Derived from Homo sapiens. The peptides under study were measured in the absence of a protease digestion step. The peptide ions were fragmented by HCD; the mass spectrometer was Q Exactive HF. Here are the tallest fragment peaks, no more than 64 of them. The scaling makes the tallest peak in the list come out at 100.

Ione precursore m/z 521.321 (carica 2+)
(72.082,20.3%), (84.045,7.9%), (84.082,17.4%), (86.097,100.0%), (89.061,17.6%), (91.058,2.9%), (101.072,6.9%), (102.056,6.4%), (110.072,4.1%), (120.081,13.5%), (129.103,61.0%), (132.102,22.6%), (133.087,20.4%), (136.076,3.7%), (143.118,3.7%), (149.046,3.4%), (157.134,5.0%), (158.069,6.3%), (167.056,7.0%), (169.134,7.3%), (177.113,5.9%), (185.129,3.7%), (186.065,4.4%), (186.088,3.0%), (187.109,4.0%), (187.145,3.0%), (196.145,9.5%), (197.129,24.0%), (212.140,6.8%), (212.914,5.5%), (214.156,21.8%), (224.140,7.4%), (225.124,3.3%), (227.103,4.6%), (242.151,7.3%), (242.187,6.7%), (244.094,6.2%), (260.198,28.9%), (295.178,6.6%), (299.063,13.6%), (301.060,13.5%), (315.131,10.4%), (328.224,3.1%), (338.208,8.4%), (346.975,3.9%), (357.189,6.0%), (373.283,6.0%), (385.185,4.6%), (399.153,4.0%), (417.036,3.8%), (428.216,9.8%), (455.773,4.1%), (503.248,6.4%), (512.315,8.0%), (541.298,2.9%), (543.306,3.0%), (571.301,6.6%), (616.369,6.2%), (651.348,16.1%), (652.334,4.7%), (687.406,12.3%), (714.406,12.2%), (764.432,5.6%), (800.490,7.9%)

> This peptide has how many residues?
9 residues in total.

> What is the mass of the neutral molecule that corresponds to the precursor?
Mass (neutral) 1040.627 Da, computed as (m/z − 1.00728) × 2.

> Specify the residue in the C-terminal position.
L/I (leucine or isoleucine).

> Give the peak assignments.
{"Imm-L/I": 86.097, "y2": 260.198, "y1": 132.102, "a2": 214.156, "Imm-K-NH3": 84.082, "b6-H2O": 651.348, "y6": 687.406, "internal ANE": 315.131, "internal LANE": 428.216, "b3-NH3": 338.208, "prec-H2O++": 512.315, "Imm-E-H2O": 84.045, "y7": 800.490, "b2-H2O": 224.140, "b2": 242.151, "a1": 101.072, "y2-H2O": 242.187, "Imm-E": 102.056, "y5": 616.369, "internal NE": 244.094, "y3": 373.283, "b7-H2O": 764.432, "internal LA-CO": 157.134, "b6-NH3": 652.334, "b8++": 455.773, "internal LA": 185.129, "b2-NH3": 225.124, "internal AN": 186.088}

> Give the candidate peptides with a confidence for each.
QLLANEIKL (prob. 99%)

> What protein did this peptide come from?
Beta-citrylglutamate synthase B (RIMKLB, Q9ULI2), residues 375 to 383.

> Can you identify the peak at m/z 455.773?
Assignment for m/z 455.773: b8++, i.e. the first 8 residues (QLLANEIK), charge 2+.